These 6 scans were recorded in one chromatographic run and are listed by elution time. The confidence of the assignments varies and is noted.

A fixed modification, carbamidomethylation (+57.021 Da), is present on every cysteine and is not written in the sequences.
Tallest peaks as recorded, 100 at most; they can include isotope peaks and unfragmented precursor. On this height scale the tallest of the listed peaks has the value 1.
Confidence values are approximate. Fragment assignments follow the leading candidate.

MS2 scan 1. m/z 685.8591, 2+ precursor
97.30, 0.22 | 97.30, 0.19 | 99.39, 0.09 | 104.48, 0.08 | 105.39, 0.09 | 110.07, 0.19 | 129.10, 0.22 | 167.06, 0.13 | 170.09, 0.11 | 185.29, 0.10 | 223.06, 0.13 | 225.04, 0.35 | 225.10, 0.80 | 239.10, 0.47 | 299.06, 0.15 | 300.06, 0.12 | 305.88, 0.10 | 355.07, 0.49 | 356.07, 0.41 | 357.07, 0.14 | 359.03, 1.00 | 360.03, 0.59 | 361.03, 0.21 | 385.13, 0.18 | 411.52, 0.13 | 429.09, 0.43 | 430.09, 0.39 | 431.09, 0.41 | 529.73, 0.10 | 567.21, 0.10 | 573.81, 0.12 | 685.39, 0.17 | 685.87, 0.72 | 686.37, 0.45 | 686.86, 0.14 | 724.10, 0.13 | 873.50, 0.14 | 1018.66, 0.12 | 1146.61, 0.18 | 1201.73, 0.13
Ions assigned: Imm-H at 110.07, y(1)-18 at 129.10, b(2) at 225.10, b(3) at 385.13, y(9)^2 at 573.81, y(7) at 873.50, y(9) at 1146.61
First choice: SHCLKLEENIK
Confidence in the match: 0.90
Mass error: +0.9 ppm
Backbone bonds with an ion: 3 of 10
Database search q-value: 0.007
Order not shown by the fragments: S1-H2, K5-K11

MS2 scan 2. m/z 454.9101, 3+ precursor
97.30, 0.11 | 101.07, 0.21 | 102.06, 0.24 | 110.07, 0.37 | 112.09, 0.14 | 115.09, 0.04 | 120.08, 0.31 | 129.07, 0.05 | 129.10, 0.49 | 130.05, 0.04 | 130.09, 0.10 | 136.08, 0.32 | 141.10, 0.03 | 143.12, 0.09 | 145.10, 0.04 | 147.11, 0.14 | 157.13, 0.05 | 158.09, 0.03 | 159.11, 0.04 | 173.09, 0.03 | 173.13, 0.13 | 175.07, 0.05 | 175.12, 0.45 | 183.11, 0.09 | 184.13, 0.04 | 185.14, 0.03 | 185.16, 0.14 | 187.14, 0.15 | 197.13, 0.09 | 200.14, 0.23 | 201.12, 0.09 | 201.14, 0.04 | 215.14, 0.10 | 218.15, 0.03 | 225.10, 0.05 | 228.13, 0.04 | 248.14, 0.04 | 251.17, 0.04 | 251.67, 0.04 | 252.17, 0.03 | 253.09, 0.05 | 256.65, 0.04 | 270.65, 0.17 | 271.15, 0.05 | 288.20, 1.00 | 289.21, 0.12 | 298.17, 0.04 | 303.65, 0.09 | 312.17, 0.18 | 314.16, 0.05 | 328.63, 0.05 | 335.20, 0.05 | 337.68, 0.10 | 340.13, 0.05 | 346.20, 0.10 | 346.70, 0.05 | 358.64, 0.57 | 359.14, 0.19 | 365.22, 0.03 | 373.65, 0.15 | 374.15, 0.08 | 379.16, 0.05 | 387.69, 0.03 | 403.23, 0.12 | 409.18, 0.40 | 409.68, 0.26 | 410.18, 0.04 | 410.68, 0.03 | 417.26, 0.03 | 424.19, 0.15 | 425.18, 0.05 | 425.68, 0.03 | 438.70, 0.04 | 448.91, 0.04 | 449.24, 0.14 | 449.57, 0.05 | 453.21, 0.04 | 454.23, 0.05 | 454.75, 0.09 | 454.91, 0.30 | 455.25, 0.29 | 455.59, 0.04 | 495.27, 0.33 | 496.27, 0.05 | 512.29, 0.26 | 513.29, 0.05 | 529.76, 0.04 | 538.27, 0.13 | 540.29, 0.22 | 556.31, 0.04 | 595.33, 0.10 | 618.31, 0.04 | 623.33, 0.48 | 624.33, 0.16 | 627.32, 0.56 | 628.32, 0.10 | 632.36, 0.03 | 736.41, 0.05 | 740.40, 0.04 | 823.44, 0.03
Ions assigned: Imm-Q at 101.07, Imm-H at 110.07, Imm-R-17 at 112.09, y(1)-17 at 158.09, IS-28 internal at 173.13, y(1) at 175.12, IS-18 internal at 183.11, LN-28 internal at 200.14, IS internal at 201.12, LN-28 internal M+1 at 201.14, SH internal at 225.10, LN internal at 228.13, b(4)^2 at 248.14, HD internal at 253.09, y(4)^2 at 270.65, y(4)^2 M+1 at 271.15, y(2) at 288.20, y(2) M+1 at 289.21, b(5)-17^2 at 303.65, b(5)^2 at 312.17, y(5)^2 at 314.16, SHD internal at 340.13, y(3) at 403.23, parent-18^3 at 448.91, parent-17^3 at 449.24, parent-17^3 M+1 at 449.57, ISHD internal at 453.21, parent^3 at 454.91, parent^3 M+1 at 455.25, parent^3 M+2 at 455.59, b(4) at 495.27, b(4) M+1 at 496.27, RLNQ internal at 512.29, b(9)-17^2 at 529.76, b(9)^2 at 538.27, y(4) at 540.29, a(5) at 595.33, b(5) at 623.33, b(5) M+1 at 624.33, y(5) at 627.32, y(5) M+1 at 628.32, b(6) at 736.41, y(6) at 740.40, b(7) at 823.44
First choice: [-17.0265]-QRLNQISHDIR
Confidence in the match: 0.90
Mass error: -5.8 ppm
Backbone bonds with an ion: 7 of 10
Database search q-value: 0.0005
Order not shown by the fragments: Q1-N4

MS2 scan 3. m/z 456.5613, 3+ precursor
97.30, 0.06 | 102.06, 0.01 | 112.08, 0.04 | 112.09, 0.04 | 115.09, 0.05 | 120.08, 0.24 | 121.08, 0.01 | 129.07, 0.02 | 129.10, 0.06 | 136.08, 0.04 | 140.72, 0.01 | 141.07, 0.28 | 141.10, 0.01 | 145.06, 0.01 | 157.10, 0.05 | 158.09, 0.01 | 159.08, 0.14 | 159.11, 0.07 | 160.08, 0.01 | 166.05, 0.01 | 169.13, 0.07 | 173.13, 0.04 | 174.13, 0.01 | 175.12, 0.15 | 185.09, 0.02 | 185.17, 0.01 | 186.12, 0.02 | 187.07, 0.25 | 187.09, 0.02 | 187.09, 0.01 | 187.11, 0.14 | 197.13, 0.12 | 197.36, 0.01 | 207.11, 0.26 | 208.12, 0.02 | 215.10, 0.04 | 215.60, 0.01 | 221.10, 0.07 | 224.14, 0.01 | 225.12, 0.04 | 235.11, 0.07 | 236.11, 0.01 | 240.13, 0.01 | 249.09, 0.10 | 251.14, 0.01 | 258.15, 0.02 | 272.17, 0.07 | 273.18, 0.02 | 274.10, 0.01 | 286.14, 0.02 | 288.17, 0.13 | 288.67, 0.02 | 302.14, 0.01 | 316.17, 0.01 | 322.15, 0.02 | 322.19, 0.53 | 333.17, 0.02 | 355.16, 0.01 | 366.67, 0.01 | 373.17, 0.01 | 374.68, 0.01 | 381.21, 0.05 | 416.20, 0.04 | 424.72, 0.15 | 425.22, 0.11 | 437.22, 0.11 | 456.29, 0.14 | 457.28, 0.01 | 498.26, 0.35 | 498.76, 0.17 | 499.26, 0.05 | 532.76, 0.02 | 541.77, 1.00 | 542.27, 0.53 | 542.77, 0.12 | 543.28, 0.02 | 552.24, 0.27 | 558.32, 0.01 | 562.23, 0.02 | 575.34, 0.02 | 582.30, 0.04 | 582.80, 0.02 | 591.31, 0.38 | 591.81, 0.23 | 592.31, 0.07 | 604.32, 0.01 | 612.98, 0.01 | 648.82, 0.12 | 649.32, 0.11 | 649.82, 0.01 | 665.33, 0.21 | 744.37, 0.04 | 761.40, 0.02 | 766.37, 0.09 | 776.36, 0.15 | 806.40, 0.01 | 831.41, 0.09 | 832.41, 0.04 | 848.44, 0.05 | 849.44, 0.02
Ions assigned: no ion series assigned
First choice: none found

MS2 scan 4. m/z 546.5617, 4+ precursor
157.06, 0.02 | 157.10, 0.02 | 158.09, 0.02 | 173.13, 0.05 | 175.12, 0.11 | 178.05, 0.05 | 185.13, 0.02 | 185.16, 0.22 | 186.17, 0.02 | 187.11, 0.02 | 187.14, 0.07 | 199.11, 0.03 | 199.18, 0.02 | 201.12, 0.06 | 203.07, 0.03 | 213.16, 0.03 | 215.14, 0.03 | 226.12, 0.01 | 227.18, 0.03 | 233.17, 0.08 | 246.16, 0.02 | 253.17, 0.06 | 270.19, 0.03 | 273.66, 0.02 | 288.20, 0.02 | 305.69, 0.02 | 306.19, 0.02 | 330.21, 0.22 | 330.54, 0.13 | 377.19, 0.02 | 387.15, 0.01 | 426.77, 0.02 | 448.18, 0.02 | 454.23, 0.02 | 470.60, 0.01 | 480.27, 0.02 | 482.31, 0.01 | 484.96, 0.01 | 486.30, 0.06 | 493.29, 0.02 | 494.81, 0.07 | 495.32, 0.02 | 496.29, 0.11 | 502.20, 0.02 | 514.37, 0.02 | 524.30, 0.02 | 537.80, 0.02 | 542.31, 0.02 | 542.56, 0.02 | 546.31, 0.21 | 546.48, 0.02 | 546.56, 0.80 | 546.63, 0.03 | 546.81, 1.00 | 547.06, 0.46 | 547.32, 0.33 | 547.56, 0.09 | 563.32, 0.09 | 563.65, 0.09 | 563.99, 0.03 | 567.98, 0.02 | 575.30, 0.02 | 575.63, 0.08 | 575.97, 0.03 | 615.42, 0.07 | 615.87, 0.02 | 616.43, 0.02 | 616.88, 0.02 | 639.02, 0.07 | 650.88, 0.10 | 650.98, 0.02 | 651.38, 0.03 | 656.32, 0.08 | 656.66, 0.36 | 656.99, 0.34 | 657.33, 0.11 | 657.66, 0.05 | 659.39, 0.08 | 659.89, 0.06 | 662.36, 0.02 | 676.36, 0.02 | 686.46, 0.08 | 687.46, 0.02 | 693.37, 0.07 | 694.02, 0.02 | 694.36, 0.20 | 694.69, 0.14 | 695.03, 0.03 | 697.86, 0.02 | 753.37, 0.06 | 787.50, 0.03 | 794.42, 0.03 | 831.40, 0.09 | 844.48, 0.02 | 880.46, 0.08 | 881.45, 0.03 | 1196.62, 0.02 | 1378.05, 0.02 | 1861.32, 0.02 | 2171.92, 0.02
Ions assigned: y(1)-17 at 158.09, y(1) at 175.12, b(2)-17 at 253.17, b(2) at 270.19, y(8)^3 at 330.21, y(8)^3 M+1 at 330.54, b(6)^2 at 377.19, y(4) at 482.31, y(8)-17^2 at 486.30, y(8)^2 at 494.81, y(8)^2 M+1 at 495.32, b(4) at 496.29, parent-17^4 at 542.31, parent^4 at 546.56, parent^4 M+1 at 546.81, parent^4 M+2 at 547.06, parent^4 M+3 at 547.32, y(14)^3 at 563.32, y(14)^3 M+1 at 563.65, y(14)^3 M+2 at 563.99, b(14)^3 at 567.98, y(10)^2 at 615.87, y(11)-17^2 at 650.88, y(11)-17^2 M+1 at 651.38, y(11)^2 at 659.39, y(11)^2 M+1 at 659.89, b(6) at 753.37, y(14)^2 at 844.48
First choice: LRPEPCISLEPRPRPLPR
Confidence in the match: 0.90
Mass error: +0.9 ppm
Backbone bonds with an ion: 8 of 17
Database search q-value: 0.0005
Order not shown by the fragments: L1-R2, P3-E4, P5-C6, L9-E10, P11-R14, P15-P17

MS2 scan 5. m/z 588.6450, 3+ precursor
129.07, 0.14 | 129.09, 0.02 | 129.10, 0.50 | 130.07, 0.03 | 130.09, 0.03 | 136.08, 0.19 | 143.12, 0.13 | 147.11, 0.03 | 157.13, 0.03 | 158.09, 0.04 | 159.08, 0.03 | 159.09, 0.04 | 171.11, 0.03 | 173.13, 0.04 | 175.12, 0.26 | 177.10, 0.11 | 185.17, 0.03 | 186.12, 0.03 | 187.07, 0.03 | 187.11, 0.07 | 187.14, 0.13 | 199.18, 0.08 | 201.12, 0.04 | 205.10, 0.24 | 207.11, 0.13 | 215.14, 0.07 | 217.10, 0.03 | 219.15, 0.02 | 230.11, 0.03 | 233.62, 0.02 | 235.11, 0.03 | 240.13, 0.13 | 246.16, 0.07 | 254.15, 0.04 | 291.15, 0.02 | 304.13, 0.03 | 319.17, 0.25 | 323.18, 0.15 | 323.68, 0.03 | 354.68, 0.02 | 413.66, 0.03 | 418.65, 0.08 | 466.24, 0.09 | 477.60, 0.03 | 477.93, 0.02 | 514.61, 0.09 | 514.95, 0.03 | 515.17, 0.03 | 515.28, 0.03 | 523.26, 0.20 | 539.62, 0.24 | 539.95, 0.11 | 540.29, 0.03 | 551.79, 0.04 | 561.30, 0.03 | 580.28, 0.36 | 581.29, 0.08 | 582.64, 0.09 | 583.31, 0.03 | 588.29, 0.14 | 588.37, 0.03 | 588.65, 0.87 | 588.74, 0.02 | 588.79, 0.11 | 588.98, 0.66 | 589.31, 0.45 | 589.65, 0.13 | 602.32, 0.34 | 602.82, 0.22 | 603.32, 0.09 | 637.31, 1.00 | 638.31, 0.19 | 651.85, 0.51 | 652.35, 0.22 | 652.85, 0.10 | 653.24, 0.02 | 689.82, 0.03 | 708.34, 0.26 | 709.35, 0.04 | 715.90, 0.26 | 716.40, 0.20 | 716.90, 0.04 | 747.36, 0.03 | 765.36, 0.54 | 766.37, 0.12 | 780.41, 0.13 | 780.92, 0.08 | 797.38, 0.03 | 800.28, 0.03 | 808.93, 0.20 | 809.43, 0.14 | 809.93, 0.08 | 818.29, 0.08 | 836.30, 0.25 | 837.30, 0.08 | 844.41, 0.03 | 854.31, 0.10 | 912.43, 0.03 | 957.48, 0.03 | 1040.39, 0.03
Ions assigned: y(1)-17 at 158.09, Imm-W at 159.09, y(1) at 175.12, a(2) at 177.10, b(2) at 205.10, y(4)^2 at 323.18, y(4)^2 M+1 at 323.68, y(11)^3 at 477.60, y(11)^3 M+1 at 477.93, y(13)^3 at 539.62, y(13)^3 M+1 at 539.95, y(13)^3 M+2 at 540.29, y(8)^2 at 551.79, b(5) at 561.30, parent-18^3 at 582.64, parent^3 at 588.65, parent^3 M+1 at 588.98, parent^3 M+2 at 589.31, parent^3 M+3 at 589.65, y(9)^2 at 602.32, y(9)^2 M+1 at 602.82, y(9)^2 M+2 at 603.32, y(10)^2 at 651.85, y(10)^2 M+1 at 652.35, y(10)^2 M+2 at 652.85, y(11)^2 at 715.90, y(11)^2 M+1 at 716.40, y(11)^2 M+2 at 716.90, y(12)^2 at 780.41, y(12)^2 M+1 at 780.92, y(13)^2 at 808.93, y(13)^2 M+1 at 809.43, y(13)^2 M+2 at 809.93, y(6)-17 at 844.41, y(7)-17 at 957.48
First choice: FGEKVTQLTDRWQR
Confidence in the match: 0.99
Mass error: +1.0 ppm
Backbone bonds with an ion: 8 of 13
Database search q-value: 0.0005
Order not shown by the fragments: Q7-D10, R11-Q13
Likely interfering peptide: FSSCGGGGGSFGAGGGFGSR (3+, m/z 589.25): b(2) at 235.11, y(3) at 319.17, y(4) at 466.24, y(5) at 523.26, y(6) at 580.28, y(7) at 637.31, y(8) at 708.34, y(9) at 765.36, b(10) at 854.31

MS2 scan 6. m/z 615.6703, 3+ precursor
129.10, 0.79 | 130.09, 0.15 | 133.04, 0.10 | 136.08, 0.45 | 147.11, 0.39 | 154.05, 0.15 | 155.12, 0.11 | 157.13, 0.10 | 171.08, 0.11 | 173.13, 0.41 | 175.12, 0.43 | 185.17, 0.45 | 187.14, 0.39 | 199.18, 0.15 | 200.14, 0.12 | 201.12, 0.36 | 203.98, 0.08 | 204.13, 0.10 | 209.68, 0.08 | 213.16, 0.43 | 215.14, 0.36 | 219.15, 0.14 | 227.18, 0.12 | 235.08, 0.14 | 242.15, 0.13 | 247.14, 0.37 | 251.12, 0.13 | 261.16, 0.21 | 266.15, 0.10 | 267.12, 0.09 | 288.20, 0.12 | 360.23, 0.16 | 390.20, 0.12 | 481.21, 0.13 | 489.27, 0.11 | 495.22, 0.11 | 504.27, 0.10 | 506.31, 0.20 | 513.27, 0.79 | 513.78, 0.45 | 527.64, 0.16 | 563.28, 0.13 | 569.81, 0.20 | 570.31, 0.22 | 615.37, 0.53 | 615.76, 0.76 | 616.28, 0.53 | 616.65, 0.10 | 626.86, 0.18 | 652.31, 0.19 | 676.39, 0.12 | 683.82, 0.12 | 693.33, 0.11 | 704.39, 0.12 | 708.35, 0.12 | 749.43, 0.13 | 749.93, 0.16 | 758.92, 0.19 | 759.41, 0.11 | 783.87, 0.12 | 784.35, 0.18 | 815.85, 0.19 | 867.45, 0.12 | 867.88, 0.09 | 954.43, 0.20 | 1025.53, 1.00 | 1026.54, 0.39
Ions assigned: y(1)-18 at 129.10, y(1)-17 at 130.09, y(1) at 147.11, a(2) at 173.13, b(2) at 201.12, FVL internal at 360.23, SM[+15.9949]FV internal at 481.21, y(4) at 489.27, b(4) at 495.22, y(9)-18^2 at 504.27, y(9)^2 at 513.27, y(9)^2 M+1 at 513.78, y(10)^2 at 569.81, y(10)^2 M+1 at 570.31, y(6) at 704.39, y(9) at 1025.53, y(9) M+1 at 1026.54
First choice: LSM[+15.9949]FVLLPSHSKDNLK
Confidence in the match: 0.99
Mass error: +1.3 ppm
Backbone bonds with an ion: 7 of 15
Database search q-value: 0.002
Order not shown by the fragments: L1-S2, M3-F4, V5-L6, P8-H10, S11-K12, D13-L15

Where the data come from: Digestion protease: trypsin. Recorded on Q Exactive.